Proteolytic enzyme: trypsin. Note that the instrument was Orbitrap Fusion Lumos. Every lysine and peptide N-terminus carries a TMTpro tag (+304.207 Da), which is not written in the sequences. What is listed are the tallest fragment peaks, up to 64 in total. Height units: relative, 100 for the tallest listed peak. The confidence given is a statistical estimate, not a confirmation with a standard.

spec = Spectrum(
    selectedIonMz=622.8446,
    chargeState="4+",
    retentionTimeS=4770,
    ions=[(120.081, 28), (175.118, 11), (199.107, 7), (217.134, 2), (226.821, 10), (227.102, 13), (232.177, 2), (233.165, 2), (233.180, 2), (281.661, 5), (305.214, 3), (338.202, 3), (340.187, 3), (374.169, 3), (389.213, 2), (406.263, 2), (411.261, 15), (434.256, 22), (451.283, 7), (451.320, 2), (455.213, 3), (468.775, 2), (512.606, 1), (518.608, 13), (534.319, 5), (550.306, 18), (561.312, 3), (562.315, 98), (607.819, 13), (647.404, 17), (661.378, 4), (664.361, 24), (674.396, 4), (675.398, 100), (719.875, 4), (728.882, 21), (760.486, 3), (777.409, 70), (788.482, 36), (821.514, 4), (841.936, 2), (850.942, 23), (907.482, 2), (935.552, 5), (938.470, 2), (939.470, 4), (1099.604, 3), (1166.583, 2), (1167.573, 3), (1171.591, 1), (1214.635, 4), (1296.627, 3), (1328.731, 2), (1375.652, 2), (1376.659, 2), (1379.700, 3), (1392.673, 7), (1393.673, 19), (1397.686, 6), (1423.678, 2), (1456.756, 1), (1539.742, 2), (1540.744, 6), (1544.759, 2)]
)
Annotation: y1 +R (175.118), y3 +VD (389.213), y4 +K (821.514), y4²⁺ (411.261), y5²⁺ +D (468.775), y6 +Y (1099.604), y6²⁺ (550.306), y7 +D (1214.635), y7²⁺ (607.819), y8²⁺ +I (664.361), y9 +E (1456.756), y9²⁺ (728.882), y10²⁺ +P (777.409), y10³⁺ (518.608), y11²⁺ +F (850.942), y12²⁺ +I (907.482), b1 +E (434.256), b2 +Q (562.315), b3 +I (675.398), b4 +I (788.482), b5 +F (935.552), y9-H2O²⁺ (719.875), y11-H2O²⁺ (841.936), a1 (406.263), a2 (534.319), a3 (647.404), a4 (760.486), int. PE-CO (199.107), int. PE (227.102), int. PEI (340.187), int. FPE (374.169), int. PEID (455.213), immonium F (120.081), intact tag (305.214)
Best candidate: EQIIFPEIDYDKVDR [0.99]
PTMs: only the fixed ones
Calculated mass: 2487.3506 Da
Precursor error: -0.5 ppm
Bonds covered: 13 of 14
Neutral mass: 2487.349 Da
Order not shown by the fragments: V13-D14